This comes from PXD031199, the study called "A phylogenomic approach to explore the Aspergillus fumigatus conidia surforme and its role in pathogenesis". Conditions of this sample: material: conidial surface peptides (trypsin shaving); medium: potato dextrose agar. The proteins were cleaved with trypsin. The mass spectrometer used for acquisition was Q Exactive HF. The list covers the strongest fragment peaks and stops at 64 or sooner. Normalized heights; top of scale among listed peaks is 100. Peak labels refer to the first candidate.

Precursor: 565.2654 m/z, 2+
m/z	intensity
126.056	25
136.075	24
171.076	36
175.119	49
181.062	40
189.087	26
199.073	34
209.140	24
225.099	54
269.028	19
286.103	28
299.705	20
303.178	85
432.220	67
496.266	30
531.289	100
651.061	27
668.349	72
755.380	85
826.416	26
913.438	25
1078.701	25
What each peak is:
* 175.119 = y(1)
* 303.178 = y(2)
* 668.349 = y(5)
* 755.380 = y(6)
Best match: SDATSDHIQR
Probability: 0.60
Also possible: SDTASDHIQR, probability 0.10
Neutral mass: 1128.516 Da